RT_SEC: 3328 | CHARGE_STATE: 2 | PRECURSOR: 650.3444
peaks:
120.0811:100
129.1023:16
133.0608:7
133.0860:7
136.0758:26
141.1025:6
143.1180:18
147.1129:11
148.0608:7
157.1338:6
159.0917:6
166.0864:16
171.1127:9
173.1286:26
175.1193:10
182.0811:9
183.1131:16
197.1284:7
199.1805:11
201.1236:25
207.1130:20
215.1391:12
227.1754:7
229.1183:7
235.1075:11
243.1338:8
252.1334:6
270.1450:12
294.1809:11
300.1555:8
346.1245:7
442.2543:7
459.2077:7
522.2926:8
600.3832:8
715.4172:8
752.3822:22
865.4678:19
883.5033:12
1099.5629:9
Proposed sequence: LSSFLTEDLFK - 0.99
Explained intensity: 63%
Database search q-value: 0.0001
Protein: Aminopeptidase N (Anpep, P97449)
Position in protein: 486-496
Termini: one end was not made by the enzyme
Stretches of unproven order: L1-S2, S3-F4, T6-E7, D8-L9
Fragment assignments:
120.0811 imm. F
129.1023 y1-H2O
147.1129 y1
173.1286 a2
183.1131 b2-H2O
197.1284 int(LT-H2O)
201.1236 b2
207.1130 int(SF-CO)
215.1391 int(LT)
229.1183 int(DL)
235.1075 int(SF)
270.1450 b3-H2O
294.1809 y2
346.1245 int(TED)
459.2077 int(LTED)
522.2926 y4
752.3822 y6
865.4678 y7
1099.5629 y9

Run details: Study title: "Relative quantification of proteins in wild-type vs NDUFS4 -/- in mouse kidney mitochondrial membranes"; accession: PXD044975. Biological source: Mus musculus. Experimental condition: material: kidney mitochondrial membranes; genotype: Ndufs4 knockout (-/-); health: Leigh syndrome model; time: age 4-5 weeks. Peptides were produced with trypsin as the protease. Fragmentation by HCD; spectra measured on Q Exactive HF.